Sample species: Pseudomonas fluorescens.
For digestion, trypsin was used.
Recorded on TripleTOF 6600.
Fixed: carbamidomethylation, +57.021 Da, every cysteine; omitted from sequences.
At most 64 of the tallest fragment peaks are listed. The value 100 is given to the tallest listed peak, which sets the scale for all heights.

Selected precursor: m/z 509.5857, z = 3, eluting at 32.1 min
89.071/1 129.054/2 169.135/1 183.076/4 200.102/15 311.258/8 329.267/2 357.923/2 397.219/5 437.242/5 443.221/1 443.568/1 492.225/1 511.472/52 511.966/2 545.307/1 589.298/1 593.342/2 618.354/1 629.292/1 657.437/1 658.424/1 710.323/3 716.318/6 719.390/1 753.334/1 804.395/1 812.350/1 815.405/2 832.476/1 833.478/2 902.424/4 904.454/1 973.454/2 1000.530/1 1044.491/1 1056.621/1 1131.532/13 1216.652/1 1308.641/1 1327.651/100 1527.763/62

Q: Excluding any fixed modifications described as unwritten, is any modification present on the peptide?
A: Nope.

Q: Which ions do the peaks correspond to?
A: 629.292: y5 | 716.318: y6 | 815.405: y7 | 902.424: y8 | 973.454: y9 | 1044.491: y10 | 1131.532: y11 | 1327.651: y13 | 443.221: y13^3+ | 200.102: b2 | 183.076: b2-NH3

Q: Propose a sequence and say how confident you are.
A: AQPVSAASVSSEHEK
How sure: firm